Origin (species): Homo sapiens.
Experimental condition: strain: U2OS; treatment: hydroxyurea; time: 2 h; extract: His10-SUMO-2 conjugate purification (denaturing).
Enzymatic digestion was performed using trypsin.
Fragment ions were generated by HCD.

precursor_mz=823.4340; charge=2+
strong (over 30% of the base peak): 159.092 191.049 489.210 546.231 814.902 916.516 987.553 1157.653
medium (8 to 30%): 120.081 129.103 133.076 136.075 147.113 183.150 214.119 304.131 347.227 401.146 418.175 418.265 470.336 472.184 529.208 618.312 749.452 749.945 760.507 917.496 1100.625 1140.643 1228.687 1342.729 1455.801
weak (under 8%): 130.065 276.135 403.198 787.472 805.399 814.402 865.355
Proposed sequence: (carb)-M(ox)INAGLAEQLQASLK [confident]
Modified residues: carbamylation on the N-terminus and oxidation on M1; Precursor error: +1.8 ppm; Matched intensity: 66%; Bonds covered: 11 of 14; Protein match: Sal-like protein 1 (SALL1, Q9NSC2); Residues: 872-886; Observed mass: 1644.853 Da
Ions assigned:
- y1-H2O, 129.10
- y1, 147.11
- b1, 191.05
- a2, 276.14
- b2, 304.13
- y3, 347.23
- b3-NH3, 401.15
- b3, 418.18
- y4, 418.27
- b4-NH3, 472.18
- b4, 489.21
- b5-NH3, 529.21
- b5, 546.23
- y7, 787.47
- y8, 916.52
- y9, 987.55
- y10, 1100.63
- y11-NH3, 1140.64
- y11, 1157.65
- y12, 1228.69
- y13, 1342.73
- y14, 1455.80